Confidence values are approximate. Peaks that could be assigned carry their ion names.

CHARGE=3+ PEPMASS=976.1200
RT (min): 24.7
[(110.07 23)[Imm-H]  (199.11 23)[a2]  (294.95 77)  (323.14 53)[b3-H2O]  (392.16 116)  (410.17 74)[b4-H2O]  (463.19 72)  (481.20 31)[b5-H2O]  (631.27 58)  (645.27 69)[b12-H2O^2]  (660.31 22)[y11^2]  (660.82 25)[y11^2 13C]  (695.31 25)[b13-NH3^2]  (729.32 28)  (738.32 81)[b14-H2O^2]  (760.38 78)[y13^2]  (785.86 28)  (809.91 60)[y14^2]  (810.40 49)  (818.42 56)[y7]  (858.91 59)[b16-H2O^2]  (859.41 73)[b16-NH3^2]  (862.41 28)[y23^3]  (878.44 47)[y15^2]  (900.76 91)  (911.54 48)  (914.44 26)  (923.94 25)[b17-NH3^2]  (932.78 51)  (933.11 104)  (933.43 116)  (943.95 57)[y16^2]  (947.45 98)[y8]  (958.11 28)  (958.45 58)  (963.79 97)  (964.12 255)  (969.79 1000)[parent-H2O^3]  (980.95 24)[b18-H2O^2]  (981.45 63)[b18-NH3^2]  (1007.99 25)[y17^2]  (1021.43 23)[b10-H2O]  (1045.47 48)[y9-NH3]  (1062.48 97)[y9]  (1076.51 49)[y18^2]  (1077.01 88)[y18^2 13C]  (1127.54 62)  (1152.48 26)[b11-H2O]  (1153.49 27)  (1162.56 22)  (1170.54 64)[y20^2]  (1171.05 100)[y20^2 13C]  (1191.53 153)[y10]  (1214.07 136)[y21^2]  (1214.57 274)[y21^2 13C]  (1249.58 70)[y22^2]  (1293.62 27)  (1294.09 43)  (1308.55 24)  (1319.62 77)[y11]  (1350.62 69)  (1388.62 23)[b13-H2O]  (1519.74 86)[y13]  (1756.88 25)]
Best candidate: EPNSASSTHQMHVSLKEDENNSNITR with an M+1 precursor - 90%
Modified residues: none
Chemical formula: C117H189N39O47S
Monoisotopic mass: 2924.3319 Da
Explained intensity: 68%
Source protein: Outer kinetochore KNL1 complex subunit KNL1 (KNL1, Q8NG31)
Location: 273-298
Organism: Homo sapiens
Measured neutral mass: 2925.338 Da (M+1 peak)

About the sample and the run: Taxon: Homo sapiens. Digestion enzyme: trypsin. Tandem mass spectra were obtained by HCD.